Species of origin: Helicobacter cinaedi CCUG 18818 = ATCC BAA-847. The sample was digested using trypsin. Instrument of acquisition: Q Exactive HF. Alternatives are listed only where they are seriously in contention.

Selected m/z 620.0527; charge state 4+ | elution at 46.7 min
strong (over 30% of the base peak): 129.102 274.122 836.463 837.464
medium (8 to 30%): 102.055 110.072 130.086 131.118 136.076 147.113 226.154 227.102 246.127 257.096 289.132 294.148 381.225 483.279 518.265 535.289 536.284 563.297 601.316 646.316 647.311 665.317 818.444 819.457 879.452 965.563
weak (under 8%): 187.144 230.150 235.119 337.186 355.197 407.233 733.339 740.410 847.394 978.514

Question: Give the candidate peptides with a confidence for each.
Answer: KPEYQSNEEEHKVTIEEIM(+15.99)K
Posterior probability: 0.99

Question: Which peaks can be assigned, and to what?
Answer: 147.113 -> y(1)+; 294.148 -> y(2)+; 407.233 -> y(3)+; 536.284 -> y(4)+; 665.317 -> y(5)+; 879.452 -> y(7)+; 978.514 -> y(8)+; 226.154 -> b(2)+; 355.197 -> b(3)+; 518.265 -> b(4)+; 646.316 -> b(5)+; 733.339 -> b(6)+; 847.394 -> b(7)+; 129.102 -> y(1)-H2O+; 130.086 -> y(1)-NH3+; 230.150 -> y(2)-CH4SO+; 601.316 -> y(5)-CH4SO+; 647.311 -> y(5)-H2O+; 337.186 -> b(3)-H2O+; 102.055 -> imm. E; 110.072 -> imm. H; 136.076 -> imm. Y